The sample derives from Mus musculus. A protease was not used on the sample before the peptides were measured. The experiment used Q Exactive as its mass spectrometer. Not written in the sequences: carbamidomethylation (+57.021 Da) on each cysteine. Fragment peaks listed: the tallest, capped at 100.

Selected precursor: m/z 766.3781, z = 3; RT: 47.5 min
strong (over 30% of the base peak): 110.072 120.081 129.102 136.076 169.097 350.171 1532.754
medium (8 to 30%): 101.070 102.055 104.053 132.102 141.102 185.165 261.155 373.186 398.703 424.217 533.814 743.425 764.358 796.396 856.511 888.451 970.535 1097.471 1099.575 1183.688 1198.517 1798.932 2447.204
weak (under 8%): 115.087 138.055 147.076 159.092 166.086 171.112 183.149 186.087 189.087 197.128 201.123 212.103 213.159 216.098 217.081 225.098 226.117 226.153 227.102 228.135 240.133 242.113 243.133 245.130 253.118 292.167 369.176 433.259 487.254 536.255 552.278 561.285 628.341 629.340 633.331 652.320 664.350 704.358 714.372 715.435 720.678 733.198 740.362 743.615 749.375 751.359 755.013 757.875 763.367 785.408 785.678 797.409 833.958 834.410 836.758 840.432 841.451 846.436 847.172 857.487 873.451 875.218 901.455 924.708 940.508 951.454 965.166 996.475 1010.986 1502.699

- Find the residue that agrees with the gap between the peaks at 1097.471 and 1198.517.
  That is a gap of 101.046, so it matches threonine (T) (residue mass 101.048).

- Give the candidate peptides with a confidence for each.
  IVRTCLLNETGDEPFQYKN - 99%

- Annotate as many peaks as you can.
  350.171 = y(5) 2+, 136.076 = imm Y, 120.081 = imm F, 796.396 = y(6), 743.425 = b(6), 1099.575 = b(9), 856.511 = b(7), 1097.471 = y(9), 101.070 = imm Q, 424.217 = y(3), 373.186 = int PFQ, 261.155 = y(2), 102.055 = imm E, 398.703 = y(6) 2+, 1198.517 = y(10), 970.535 = b(8), 185.165 = a(2), 629.340 = b(11) 2+, 834.410 = y(14) 2+, 213.159 = b(2), 552.278 = y(4), 751.359 = b(13) 2+

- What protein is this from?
  Glutamine synthetase (Glul, P15105), residues 355 to 373 (not unique: other genes encoding it, 1).

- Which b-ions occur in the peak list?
  b2, b6, b7, b8, b9, b11 and b13.